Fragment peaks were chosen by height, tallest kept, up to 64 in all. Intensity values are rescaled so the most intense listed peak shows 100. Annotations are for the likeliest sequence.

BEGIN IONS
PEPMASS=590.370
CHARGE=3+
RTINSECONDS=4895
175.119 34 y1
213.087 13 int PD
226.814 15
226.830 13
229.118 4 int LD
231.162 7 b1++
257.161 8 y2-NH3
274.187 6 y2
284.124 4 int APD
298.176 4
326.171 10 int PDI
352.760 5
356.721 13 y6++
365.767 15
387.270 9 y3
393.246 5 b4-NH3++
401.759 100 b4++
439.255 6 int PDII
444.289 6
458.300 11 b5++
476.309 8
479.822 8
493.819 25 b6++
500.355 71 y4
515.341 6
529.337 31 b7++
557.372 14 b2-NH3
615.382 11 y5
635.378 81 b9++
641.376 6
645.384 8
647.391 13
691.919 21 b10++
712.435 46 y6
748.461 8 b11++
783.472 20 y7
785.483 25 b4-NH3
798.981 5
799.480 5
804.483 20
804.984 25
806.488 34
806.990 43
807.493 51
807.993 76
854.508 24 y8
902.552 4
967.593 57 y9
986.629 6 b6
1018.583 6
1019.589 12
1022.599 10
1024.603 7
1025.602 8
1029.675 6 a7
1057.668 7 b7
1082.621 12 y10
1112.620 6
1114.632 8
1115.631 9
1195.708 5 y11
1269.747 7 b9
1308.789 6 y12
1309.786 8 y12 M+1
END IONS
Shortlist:
#1 [TMTpro]-RLLDLAAPDIIVR (very strong)
Chemical formula: C74[13C]7H142N20[15N]2O21; Monoisotopic mass: 1768.0895 Da; Share of listed intensity explained: 62%; Order taken from the database: none

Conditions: The protease used was trypsin. Which instrument? Orbitrap Fusion Lumos.